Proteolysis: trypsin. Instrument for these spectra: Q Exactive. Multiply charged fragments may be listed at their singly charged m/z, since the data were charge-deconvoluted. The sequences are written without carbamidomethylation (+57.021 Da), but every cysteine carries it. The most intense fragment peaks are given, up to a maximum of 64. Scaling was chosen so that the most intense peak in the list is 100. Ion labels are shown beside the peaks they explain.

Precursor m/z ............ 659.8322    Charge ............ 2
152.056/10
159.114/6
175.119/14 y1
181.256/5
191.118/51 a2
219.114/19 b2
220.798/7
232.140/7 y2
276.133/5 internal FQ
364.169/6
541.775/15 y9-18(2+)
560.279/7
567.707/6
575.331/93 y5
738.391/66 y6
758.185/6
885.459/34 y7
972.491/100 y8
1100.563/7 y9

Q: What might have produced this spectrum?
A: AFQSFYPFVGR
P(correct): 99%
Alternative assignments: none in contention

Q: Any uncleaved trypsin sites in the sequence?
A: Zero.

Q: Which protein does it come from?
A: SXP/RAL-2 family protein Ani s 5-like cation-binding domain-containing protein (srlf-7, Q18577), residues 152 to 162.

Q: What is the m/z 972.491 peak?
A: At m/z 972.491 the ion is y8, which denotes the last 8 residues (SFYPFVGR), charge 1+.

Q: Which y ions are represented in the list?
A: y1, y2, y5, y6, y7, y8 and y9.